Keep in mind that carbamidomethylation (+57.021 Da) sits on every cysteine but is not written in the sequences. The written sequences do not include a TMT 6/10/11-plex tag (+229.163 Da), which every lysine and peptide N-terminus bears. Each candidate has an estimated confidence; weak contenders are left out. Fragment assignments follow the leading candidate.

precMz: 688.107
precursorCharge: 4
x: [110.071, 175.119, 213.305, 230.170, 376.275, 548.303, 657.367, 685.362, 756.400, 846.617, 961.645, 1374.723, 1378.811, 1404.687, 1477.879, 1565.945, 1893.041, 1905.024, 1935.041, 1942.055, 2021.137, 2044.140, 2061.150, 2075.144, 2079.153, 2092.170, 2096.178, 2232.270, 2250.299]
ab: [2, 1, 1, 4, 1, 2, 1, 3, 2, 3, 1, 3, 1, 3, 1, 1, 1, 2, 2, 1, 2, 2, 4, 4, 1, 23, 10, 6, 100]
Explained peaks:
175.119	y1 +R
685.362	y6
1905.024	b16
230.170	whole tag
Call: LVSNDSFISIQPSLSSCGQDLPR
Estimated probability: 60%
Other possibilities: none

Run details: Sample from Homo sapiens. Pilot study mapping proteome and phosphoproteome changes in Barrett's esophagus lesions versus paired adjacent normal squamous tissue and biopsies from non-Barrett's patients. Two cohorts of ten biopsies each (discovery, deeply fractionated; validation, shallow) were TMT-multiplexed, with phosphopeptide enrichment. The sample: material: esophageal biopsy; multiplexed: Barrett's esophagus, paired adjacent normal and non-Barrett's control biopsies. The peptides result from digestion with trypsin. Instrument = Q Exactive HF-X. Multiply charged fragments may be listed at their singly charged m/z, since the data were charge-deconvoluted.